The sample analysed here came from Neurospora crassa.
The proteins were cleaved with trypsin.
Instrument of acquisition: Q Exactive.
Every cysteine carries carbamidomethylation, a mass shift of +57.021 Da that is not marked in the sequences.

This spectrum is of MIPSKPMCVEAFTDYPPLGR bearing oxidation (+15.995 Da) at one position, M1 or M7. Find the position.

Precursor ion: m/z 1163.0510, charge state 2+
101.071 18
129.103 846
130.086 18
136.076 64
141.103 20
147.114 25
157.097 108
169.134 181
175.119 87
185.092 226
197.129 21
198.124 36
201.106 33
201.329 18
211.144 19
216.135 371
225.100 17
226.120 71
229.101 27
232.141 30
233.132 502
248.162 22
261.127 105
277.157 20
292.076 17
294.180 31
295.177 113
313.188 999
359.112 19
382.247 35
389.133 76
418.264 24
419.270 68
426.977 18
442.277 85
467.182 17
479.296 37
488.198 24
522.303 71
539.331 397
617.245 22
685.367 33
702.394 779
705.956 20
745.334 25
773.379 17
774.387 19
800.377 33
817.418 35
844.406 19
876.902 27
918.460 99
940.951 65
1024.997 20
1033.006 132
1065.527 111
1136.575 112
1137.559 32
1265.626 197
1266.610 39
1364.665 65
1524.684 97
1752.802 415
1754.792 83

The site is M1, that is, M[Oxidation]IPSKPMCVEAFTDYPPLGR. The site that agrees with b2 at 261.127, y18²⁺ at 1033.006 and y15 at 1752.802 is M1 and not M7.

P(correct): 0.99
Matched peaks: 136.076: immonium Y, 157.097: int PS-CO, 175.119: y1, 185.092: int PS, 197.129: b2-CH4SO, 198.124: int SK-H2O, 201.106: int PM-CO, 211.144: int IP, 216.135: int SK, 229.101: int PM, 232.141: y2, 233.132: a2, 261.127: b2, 292.076: int MC, 294.180: b3-CH4SO, 295.177: int PSK-H2O, 313.188: int PSK, 389.133: int PMC, 442.277: y4, 488.198: int PMCV, 522.303: y5-NH3, 539.331: y5, 617.245: int PMCVE, 685.367: y6-NH3, 702.394: y6, 817.418: y7, 876.902: y15²⁺, 918.460: y8, 940.951: y16²⁺, 1033.006: y18²⁺, 1065.527: y9, 1136.575: y10, 1265.626: y11, 1364.665: y12, 1752.802: y15